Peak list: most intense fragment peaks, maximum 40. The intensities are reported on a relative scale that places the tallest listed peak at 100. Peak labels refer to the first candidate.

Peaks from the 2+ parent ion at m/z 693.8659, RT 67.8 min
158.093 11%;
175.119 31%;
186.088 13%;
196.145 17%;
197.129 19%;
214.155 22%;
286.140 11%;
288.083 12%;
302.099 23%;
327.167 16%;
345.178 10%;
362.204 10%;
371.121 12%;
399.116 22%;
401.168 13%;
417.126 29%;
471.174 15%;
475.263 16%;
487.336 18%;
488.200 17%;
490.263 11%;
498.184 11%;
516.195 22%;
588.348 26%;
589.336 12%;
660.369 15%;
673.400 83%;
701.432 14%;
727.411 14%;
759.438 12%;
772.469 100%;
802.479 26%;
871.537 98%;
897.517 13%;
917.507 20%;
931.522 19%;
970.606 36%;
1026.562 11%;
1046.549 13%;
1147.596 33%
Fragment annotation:
158.093  y1-NH3
175.119  y1
286.140  int. GEV
288.083  b3
302.099  int. N[Deamidated]GE
399.116  b4-H2O
401.168  int. N[Deamidated]GEV
417.126  b4
487.336  y4
488.200  a5
498.184  b5-H2O
516.195  b5
673.400  y6
772.469  y7
871.537  y8
970.606  y9
Proposed sequence: DN[Deamidated]GEVVVGEIAKR (confidence 0.95)
Share of listed intensity explained: 58%; Bond coverage: 7 of 12; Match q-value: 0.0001; Protein match: Chaperone protein DnaK (dnaK, Q8RH05); Position in protein: 44-56

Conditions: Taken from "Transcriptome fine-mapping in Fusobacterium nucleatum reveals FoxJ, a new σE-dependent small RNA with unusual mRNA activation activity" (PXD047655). The sample under study is from Fusobacterium nucleatum subsp. nucleatum ATCC 23726. Sample conditions: strain: ATCC 23726; material: cells; genome: NZ_CP028109.1. Peptides were produced with trypsin as the protease. Precursors were fragmented using HCD; instrument: Orbitrap Fusion.